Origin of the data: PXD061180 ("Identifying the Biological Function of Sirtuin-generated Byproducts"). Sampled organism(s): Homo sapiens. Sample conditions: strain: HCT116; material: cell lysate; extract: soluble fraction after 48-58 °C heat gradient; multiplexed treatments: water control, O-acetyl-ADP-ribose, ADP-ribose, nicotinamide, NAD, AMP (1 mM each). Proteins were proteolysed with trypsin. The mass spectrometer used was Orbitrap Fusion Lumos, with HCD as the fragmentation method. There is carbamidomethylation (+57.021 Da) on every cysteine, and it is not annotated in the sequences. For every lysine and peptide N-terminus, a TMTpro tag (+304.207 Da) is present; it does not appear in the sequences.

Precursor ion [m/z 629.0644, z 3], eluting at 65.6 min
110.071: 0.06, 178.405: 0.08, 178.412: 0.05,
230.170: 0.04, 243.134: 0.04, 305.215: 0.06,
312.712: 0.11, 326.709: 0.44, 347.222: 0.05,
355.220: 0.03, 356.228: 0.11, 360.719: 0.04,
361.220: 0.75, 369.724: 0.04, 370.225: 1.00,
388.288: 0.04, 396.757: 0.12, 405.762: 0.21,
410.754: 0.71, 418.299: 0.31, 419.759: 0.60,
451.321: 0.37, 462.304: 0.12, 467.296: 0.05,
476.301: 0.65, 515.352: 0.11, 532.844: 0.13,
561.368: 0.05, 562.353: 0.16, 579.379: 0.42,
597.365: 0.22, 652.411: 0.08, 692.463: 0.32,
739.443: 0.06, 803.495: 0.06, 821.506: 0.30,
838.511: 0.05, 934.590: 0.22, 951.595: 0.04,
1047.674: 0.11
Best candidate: LPHSVLLEIQK
Certainty: 99%
Error: +1.1 ppm
Share of listed intensity explained: 88%
Backbone bonds with an ion: 10 of 10
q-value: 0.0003
Peak annotations: y1 (451.321) | y2 (579.379) | y3 (692.463) | y4 (821.506) | y5 (934.590) | y6 (1047.674) | b1 (418.299) | b2 (515.352) | b3 (652.411) | b3++ (326.709) | b4 (739.443) | b4++ (370.225) | b5 (838.511) | b5++ (419.759) | b6 (951.595) | b6++ (476.301) | b7++ (532.844) | b8++ (597.365) | y2-H2O (561.368) | y2-NH3 (562.353) | y4-H2O (803.495) | b4-H2O++ (361.220) | b5-H2O++ (410.754) | b6-H2O++ (467.296) | internal-LE (243.134) | H immonium (110.071) | whole tag (305.215)